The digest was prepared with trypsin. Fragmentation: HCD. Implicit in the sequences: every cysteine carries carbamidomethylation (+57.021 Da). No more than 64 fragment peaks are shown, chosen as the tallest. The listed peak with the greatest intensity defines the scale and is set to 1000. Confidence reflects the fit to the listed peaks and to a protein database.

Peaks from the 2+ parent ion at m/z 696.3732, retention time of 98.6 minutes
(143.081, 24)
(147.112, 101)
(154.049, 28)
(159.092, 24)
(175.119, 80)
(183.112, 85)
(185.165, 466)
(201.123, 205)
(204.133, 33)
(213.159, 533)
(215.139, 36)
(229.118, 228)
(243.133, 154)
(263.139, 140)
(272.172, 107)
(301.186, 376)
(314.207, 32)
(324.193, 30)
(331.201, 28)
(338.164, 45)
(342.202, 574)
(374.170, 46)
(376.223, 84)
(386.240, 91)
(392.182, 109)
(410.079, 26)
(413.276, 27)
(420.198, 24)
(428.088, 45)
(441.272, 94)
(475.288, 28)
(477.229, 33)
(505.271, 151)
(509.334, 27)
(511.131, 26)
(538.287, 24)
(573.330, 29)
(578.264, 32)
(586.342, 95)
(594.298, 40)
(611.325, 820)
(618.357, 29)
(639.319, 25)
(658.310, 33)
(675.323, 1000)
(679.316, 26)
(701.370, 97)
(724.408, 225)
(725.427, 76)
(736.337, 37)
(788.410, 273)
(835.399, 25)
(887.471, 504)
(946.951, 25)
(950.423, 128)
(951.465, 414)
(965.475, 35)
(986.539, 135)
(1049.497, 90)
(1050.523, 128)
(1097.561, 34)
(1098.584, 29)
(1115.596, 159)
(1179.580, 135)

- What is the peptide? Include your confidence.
  - VLEVYLPAQM(+15.99)GR [99%]

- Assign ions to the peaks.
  {"175.12": "y1", "578.26": "y5", "675.32": "y6", "338.16": "y6(2+)", "788.41": "y7", "951.47": "y8", "1050.52": "y9", "1179.58": "y10", "213.16": "b2", "342.20": "b3", "441.27": "b4", "611.33": "y6-CH4SO", "724.41": "y7-CH4SO", "887.47": "y8-CH4SO", "986.54": "y9-CH4SO", "324.19": "b3-H2O", "185.17": "a2", "314.21": "a3", "413.28": "a4", "201.12": "int EV-CO", "215.14": "int LE-CO", "229.12": "int EV", "243.13": "int LE", "263.14": "int VY", "374.17": "int EVY-H2O", "376.22": "int VYL", "392.18": "int EVY"}

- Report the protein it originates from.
  Glutamyl-tRNA amidotransferase (Bd0240, Q6MR59, Bdellovibrio bacteriovorus), residues 86 to 97.

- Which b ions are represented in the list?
  b2, b3 and b4.

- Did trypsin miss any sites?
  No.